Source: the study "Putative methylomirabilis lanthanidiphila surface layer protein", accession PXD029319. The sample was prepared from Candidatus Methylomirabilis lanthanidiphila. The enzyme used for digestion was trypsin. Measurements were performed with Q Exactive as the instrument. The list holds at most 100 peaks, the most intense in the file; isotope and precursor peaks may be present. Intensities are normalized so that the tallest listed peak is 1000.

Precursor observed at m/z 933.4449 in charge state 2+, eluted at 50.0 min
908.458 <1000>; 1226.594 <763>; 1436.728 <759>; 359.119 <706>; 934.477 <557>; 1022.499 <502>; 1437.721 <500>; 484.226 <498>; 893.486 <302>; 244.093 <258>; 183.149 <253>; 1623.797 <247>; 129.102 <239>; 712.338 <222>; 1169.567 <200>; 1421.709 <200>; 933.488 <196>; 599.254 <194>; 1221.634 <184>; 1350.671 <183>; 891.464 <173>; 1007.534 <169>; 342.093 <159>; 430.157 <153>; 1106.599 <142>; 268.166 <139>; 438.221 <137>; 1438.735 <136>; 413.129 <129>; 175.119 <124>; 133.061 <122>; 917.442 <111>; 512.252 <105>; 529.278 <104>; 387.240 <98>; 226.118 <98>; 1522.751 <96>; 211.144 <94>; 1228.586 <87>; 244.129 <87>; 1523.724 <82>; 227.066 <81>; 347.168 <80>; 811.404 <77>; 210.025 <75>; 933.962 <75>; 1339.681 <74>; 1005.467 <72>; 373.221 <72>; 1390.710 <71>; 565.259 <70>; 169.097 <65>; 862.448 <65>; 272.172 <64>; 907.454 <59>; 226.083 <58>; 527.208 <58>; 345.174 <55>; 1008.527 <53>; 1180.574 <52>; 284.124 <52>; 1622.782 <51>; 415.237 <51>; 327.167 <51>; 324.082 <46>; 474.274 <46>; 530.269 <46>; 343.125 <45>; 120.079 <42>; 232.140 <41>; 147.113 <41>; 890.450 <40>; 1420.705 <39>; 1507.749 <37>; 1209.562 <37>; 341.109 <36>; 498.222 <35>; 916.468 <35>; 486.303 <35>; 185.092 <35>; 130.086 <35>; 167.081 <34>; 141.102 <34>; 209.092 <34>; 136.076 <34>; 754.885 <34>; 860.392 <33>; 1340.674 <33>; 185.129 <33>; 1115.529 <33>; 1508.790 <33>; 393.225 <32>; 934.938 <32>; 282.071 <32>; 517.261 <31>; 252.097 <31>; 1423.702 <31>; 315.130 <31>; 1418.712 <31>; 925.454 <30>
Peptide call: DQDAPIGFNPVLDHS[Formyl]GR - 90%
Chemical formula: C80H120N24O28 | Calculated mass: 1864.8704 Da | Matched intensity: 60% | Backbone bonds with an ion: 15 of 16 | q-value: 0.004 | Protein match: Uncharacterized protein (MELA_02082, A0A564ZLG0) | Protein positions: 428-444 | Species: Candidatus Methylomirabilis | Residues whose order the peaks leave open: D1-Q2
Peaks accounted for: y8+ 908.458, y11+ 1226.594, y13+ 1436.728, b3+ 359.119, y9+ 1022.499, y13+ isotope 1437.721, y4+ 484.226, b2+ 244.093, int(PI-CO) 183.149, y6+ 712.338, y10+ 1169.567, y5+ 599.254, b3-NH3+ 342.093, b4+ 430.157, int(PIG) 268.166, y13+ 2nd isotope 1438.735, b4-NH3+ 413.129, y1+ 175.119, int(PIGFN) 529.278, int(PI) 211.144, b2-NH3+ 227.066, y3+ 347.168, y7+ 811.404, y12+ 1339.681, y9-NH3+ 1005.467, int(AP) 169.097, b2-H2O+ 226.083, b5+ 527.208, int(DAP) 284.124, y15+ 1622.782, int(PIGF) 415.237, Imm-F 120.079, y2+ 232.140, y8-H2O+ 890.450, y14+ 1507.749, y11-NH3+ 1209.562, b3-H2O+ 341.109, int(AP-CO) 141.102, y12+ isotope 1340.674, int(QDA) 315.130, y13-H2O+ 1418.712